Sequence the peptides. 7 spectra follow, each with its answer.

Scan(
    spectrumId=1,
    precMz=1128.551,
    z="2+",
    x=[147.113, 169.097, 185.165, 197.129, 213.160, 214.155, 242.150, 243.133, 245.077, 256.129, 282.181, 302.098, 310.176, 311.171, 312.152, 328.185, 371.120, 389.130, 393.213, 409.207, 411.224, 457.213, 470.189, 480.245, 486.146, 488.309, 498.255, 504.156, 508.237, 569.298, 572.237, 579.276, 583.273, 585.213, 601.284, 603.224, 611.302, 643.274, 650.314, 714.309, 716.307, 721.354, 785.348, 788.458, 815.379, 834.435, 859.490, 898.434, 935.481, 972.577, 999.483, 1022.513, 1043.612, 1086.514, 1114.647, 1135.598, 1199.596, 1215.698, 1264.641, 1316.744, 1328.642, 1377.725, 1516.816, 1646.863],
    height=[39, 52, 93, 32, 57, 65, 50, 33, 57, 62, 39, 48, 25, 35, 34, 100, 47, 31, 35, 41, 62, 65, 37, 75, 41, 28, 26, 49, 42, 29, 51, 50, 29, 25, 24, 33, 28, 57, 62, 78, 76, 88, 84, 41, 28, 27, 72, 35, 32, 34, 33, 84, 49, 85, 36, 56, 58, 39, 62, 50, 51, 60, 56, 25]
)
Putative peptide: LVDEGSDVLELSTLAAADM(ox)YK
ID confidence: 99%
Matched intensity: 56% | Neutral mass: 2255.087 Da
Peak assignments: y1 at 147.113; a2 at 185.165; b2 at 213.160; int DEG at 302.098; y2 at 310.176; b3 at 328.185; int DEGS at 389.130; y3-CH4SO at 393.213; y3 at 457.213; y4-CH4SO at 508.237; y4 at 572.237; y5-CH4SO at 579.276; b6-H2O at 583.273; b6 at 601.284; y5 at 643.274; y6-CH4SO at 650.314; y6 at 714.309; b7 at 716.307; y7-CH4SO at 721.354; y7 at 785.348; b8 at 815.379; y8-CH4SO at 834.435; y8 at 898.434; y9-CH4SO at 935.481; y9 at 999.483; y10-CH4SO at 1022.513; y10 at 1086.514; y11-CH4SO at 1135.598; y11 at 1199.596; y12-CH4SO at 1264.641; y12 at 1328.642; y13-CH4SO at 1377.725

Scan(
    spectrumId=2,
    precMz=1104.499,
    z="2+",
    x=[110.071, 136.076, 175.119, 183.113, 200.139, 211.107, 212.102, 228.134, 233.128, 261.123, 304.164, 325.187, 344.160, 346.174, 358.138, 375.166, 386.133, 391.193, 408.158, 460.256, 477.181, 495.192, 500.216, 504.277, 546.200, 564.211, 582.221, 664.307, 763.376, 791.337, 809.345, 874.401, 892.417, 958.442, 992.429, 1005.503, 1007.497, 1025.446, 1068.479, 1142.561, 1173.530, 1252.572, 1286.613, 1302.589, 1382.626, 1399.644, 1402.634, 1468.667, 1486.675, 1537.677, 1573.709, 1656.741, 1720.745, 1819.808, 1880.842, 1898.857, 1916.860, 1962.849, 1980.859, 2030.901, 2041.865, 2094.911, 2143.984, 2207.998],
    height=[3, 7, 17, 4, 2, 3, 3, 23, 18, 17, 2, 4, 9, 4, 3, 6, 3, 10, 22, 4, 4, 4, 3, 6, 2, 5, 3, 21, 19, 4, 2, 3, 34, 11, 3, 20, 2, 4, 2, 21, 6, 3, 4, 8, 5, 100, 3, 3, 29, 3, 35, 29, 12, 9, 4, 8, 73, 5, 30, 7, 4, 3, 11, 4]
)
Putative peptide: INPYM(ox)SSPC(cam)HIEVC(cam)LSER
ID confidence: 99%
Matched intensity: 86% | Neutral mass: 2206.983 Da
Peak assignments: imm(H) at 110.071; imm(Y) at 136.076; y1 at 175.119; a2 at 200.139; b2-NH3 at 211.107; int NP at 212.102; b2 at 228.134; int PY-CO at 233.128; int PY at 261.123; y2 at 304.164; b3 at 325.187; int NPY at 375.166; y3 at 391.193; int PYM(ox) at 408.158; int PYM(ox)S at 495.192; y4 at 504.277; int PYM(ox)SS at 582.221; y5 at 664.307; y6 at 763.376; b7-H2O at 791.337; b7 at 809.345; y7-H2O at 874.401; y7 at 892.417; y8 at 1005.503; y9 at 1142.561; b11-CH4SO at 1252.572; y10 at 1302.589; y11-NH3 at 1382.626; y11 at 1399.644; y12-H2O at 1468.667; y12 at 1486.675; y13 at 1573.709; y14-CH4SO at 1656.741; y14 at 1720.745; y15-CH4SO at 1819.808; y16-CH4SO at 1916.860; y16-H2O at 1962.849; y16 at 1980.859; y17-CH4SO at 2030.901; y17 at 2094.911; precursor at 2207.998

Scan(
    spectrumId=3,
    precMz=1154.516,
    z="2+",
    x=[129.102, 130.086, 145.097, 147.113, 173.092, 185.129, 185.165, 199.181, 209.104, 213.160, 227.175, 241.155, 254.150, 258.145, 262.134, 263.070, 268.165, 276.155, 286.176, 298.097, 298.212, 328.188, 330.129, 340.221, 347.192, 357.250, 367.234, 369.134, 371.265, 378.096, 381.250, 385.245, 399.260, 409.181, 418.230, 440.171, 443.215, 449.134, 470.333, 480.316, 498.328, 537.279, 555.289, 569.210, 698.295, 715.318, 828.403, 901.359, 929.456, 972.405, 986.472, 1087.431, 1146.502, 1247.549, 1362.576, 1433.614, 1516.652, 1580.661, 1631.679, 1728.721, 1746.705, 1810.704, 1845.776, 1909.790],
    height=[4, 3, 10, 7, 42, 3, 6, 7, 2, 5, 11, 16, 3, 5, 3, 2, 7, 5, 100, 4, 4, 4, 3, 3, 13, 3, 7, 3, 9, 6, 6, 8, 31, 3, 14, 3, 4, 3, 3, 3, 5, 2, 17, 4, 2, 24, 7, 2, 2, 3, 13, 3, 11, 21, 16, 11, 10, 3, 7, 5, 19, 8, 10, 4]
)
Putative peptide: TAILVDDM(ox)ADTC(cam)GTIC(cam)HAAEK
ID confidence: 99%
Matched intensity: 89% | Neutral mass: 2307.017 Da
Peak assignments: y1-H2O at 129.102; y1-NH3 at 130.086; a2 at 145.097; y1 at 147.113; b2 at 173.092; int AI at 185.129; int LV-CO at 185.165; int IL-CO at 199.181; int HA at 209.104; int LV at 213.160; int IL at 227.175; y2-H2O at 258.145; int DM(ox) at 263.070; b3-H2O at 268.165; y2 at 276.155; b3 at 286.176; int C(cam)H at 298.097; int AIL at 298.212; int LVD at 328.188; int VDD at 330.129; y3 at 347.192; int C(cam)HA at 369.134; a4 at 371.265; int DDM(ox) at 378.096; b4-H2O at 381.250; b4 at 399.260; int HAAE at 409.181; y4 at 418.230; int C(cam)HAA at 440.171; int LVDD at 443.215; int DDM(ox)A at 449.134; a5 at 470.333; b5-H2O at 480.316; b5 at 498.328; y5-H2O at 537.279; y5 at 555.289; y6-NH3 at 698.295; y6 at 715.318; y7 at 828.403; y8 at 929.456; y9 at 986.472; y10 at 1146.502; y11 at 1247.549; y12 at 1362.576; y13 at 1433.614; y14-CH4SO at 1516.652; y14 at 1580.661; y15-CH4SO at 1631.679; y16-CH4SO at 1746.705; y16 at 1810.704; y17-CH4SO at 1845.776

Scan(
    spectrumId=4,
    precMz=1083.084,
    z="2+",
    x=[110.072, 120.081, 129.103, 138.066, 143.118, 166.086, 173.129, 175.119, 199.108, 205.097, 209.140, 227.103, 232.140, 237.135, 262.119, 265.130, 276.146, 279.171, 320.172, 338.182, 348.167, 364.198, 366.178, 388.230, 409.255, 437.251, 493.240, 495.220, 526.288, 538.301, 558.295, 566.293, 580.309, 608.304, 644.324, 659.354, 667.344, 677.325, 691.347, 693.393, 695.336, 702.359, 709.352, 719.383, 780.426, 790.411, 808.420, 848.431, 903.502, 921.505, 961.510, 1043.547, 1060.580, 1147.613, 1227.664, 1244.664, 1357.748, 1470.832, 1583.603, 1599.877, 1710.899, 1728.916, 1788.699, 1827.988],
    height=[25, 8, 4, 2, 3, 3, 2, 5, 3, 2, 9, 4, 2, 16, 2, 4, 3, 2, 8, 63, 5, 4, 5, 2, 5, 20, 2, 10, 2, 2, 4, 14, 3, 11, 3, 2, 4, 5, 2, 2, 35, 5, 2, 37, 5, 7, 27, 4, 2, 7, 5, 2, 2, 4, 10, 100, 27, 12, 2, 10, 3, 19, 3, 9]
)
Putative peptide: TVHVEEIIPSVIEPSFGVGR
ID confidence: 99%
Matched intensity: 88% | Neutral mass: 2164.153 Da
Peak assignments: imm(H) at 110.072; imm(F) at 120.081; a2 at 173.129; y1 at 175.119; int EP-CO at 199.108; int FG at 205.097; int VH-CO at 209.140; int EP at 227.103; y2 at 232.140; int VH at 237.135; b3-H2O at 320.172; b3 at 338.182; int HVE-H2O at 348.167; int HVE at 366.178; y4 at 388.230; a4 at 409.255; b4 at 437.251; int HVEE at 495.220; int PSVIE at 526.288; a5 at 538.301; b5 at 566.293; a6 at 667.344; b6-H2O at 677.325; b6 at 695.336; y7-NH3 at 702.359; y7 at 719.383; a7 at 780.426; b7-H2O at 790.411; b7 at 808.420; y8 at 848.431; b8-H2O at 903.502; b8 at 921.505; y9 at 961.510; y10-NH3 at 1043.547; y10 at 1060.580; y11 at 1147.613; y12 at 1244.664; y13 at 1357.748; y14 at 1470.832; y15 at 1599.877; y16-H2O at 1710.899; y16 at 1728.916; y17 at 1827.988

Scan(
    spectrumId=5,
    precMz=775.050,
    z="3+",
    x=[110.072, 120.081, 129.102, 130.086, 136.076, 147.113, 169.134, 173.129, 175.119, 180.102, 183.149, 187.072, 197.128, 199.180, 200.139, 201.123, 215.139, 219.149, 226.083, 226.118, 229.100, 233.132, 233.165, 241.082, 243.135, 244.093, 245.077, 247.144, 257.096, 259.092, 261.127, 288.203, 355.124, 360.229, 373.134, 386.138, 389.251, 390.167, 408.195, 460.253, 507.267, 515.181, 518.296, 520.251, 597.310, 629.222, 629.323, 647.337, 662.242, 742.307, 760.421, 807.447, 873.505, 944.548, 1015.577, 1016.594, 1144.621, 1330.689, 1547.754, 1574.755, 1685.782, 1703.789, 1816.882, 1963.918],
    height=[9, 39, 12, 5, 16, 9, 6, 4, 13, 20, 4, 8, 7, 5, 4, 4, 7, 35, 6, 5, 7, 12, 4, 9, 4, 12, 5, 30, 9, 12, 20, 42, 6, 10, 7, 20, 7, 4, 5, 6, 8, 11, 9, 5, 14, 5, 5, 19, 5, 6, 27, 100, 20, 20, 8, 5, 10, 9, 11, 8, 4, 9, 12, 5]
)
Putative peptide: VFLM(ox)IEDEGEEAALLEENKK
ID confidence: 99%
Matched intensity: 43% | Neutral mass: 2322.128 Da
Peak assignments: imm(F) at 120.081; y1-H2O at 129.102; y1-NH3 at 130.086; y1 at 147.113; a2 at 219.149; b2 at 247.144; int EEN-H2O at 355.124; b3 at 360.229; int EEN at 373.134; y3 at 389.251; int M(ox)IE at 390.167; int FLM(ox) at 408.195; b4 at 507.267; y4 at 518.296; y5-H2O at 629.323; y5 at 647.337; y6 at 760.421; y7 at 873.505; y8 at 944.548; y9 at 1015.577; y10 at 1144.621; y12 at 1330.689; y14 at 1574.755; y15-H2O at 1685.782; y15 at 1703.789; y16 at 1816.882; y17 at 1963.918

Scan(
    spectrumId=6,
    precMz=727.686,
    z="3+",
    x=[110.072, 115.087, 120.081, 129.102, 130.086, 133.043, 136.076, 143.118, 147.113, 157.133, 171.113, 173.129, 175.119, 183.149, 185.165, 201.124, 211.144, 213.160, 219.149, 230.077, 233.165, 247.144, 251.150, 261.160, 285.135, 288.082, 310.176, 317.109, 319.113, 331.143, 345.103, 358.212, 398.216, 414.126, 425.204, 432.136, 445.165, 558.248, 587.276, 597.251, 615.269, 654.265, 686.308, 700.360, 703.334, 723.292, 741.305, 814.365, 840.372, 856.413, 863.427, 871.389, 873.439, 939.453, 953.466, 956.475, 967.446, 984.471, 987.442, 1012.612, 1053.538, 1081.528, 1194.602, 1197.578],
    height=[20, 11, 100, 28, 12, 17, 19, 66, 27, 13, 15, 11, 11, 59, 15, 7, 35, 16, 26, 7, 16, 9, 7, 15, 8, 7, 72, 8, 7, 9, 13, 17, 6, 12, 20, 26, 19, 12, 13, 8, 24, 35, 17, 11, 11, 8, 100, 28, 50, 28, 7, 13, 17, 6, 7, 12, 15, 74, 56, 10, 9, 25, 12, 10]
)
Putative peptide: GIC(cam)FHIQQPLFVSGGDDYK
ID confidence: 99%
Matched intensity: 79% | Neutral mass: 2180.036 Da
Peak assignments: imm(H) at 110.072; imm(F) at 120.081; y1-H2O at 129.102; y1-NH3 at 130.086; imm(C(cam)) at 133.043; imm(Y) at 136.076; a2 at 143.118; y1 at 147.113; b2 at 171.113; int PL-CO at 183.149; int PL at 211.144; int FV-CO at 219.149; int GGD at 230.077; int LF-CO at 233.165; int FV at 247.144; int HI at 251.150; int LF at 261.160; int FH at 285.135; int GDD at 288.082; y2 at 310.176; int SGGD at 317.109; b3 at 331.143; int GGDD at 345.103; int PLF at 358.212; int FHI at 398.216; y3 at 425.204; int C(cam)FH at 445.165; int IC(cam)FH at 558.248; a5 at 587.276; y5 at 597.251; b5 at 615.269; y7-H2O at 723.292; y7 at 741.305; y8 at 840.372; b7 at 856.413; a8 at 956.475; b8-NH3 at 967.446; b8 at 984.471; y9 at 987.442; b9 at 1081.528; b10 at 1194.602; y11 at 1197.578

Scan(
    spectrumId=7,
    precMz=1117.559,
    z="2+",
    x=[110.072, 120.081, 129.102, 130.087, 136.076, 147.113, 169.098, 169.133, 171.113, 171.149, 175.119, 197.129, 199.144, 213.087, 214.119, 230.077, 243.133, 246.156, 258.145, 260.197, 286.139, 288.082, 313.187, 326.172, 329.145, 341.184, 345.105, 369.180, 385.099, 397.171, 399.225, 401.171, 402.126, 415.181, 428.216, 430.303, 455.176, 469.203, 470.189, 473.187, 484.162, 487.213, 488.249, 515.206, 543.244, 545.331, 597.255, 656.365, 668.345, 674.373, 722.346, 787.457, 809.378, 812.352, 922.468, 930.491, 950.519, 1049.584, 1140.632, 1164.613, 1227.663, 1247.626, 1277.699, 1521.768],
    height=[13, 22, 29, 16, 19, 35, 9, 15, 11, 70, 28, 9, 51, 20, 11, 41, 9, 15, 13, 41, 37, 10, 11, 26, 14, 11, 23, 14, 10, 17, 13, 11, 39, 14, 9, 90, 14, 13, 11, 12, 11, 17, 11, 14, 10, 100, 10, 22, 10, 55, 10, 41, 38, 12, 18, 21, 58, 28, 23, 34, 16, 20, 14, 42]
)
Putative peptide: VVNDDGIEDLDVYIEDGIIK
ID confidence: 99%
Matched intensity: 67% | Neutral mass: 2233.103 Da
Peak assignments: y1-H2O at 129.102; y1-NH3 at 130.087; imm(Y) at 136.076; y1 at 147.113; int GI at 171.113; a2 at 171.149; b2 at 199.144; int VN at 214.119; int ND at 230.077; int IE at 243.133; y2 at 260.197; int DGI at 286.139; int DDG at 288.082; b3 at 313.187; int VND at 329.145; int NDD at 345.105; int DGII at 399.225; int NDDG at 402.126; int DGIE at 415.181; b4 at 428.216; y4 at 430.303; int EDLD at 473.187; b5 at 543.244; y5 at 545.331; y6-H2O at 656.365; y6 at 674.373; y7 at 787.457; y8 at 950.519; y9 at 1049.584; y10 at 1164.613; y11 at 1277.699; y13 at 1521.768

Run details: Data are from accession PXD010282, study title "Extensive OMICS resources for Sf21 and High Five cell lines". Species listed for the study: Spodoptera frugiperda and Trichoplusia ni. Digestion: trypsin. Note that fragments of known charge are reported as if singly charged.